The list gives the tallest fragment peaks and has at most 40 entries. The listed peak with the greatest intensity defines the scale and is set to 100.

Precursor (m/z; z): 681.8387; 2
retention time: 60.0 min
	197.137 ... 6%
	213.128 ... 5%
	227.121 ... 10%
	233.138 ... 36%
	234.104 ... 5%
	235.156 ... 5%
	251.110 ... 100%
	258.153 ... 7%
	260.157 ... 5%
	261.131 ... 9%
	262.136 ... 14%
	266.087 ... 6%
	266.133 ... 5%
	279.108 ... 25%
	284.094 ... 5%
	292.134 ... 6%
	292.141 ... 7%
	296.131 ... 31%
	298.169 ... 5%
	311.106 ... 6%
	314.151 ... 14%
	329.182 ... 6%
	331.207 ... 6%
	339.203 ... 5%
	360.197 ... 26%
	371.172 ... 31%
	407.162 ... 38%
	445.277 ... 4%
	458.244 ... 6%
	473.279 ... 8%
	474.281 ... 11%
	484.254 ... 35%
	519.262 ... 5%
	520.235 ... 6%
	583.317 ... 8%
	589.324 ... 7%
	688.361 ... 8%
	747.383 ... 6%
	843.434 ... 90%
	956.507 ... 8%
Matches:
#1 DYQLPYVLGSAH, near certain
Mods: none
Matched intensity: 45%
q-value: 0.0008
Measured neutral mass: 1361.663 Da
Peptide ends: one end was not made by the enzyme
Labelled peaks: y3-H2O+ = 296.131 | y3+ = 314.151 | int. LGSA = 329.182 | int. QLP = 339.203 | y4+ = 371.172 | b3+ = 407.162 | int. LPYV = 473.279 | y5+ = 484.254 | b4+ = 520.235 | y6+ = 583.317 | y8+ = 843.434 | y9+ = 956.507

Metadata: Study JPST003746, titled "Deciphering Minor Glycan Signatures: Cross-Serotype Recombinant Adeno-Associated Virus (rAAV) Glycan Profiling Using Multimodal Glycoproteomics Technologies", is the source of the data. Sample details: organism: adeno-associated virus (recombinant vector); strain: AAV serotype 9; material: purified recombinant AAV vector preparation. Digestion protease: Asp-N. These spectra were measured on timsTOF fleX MALDI-2.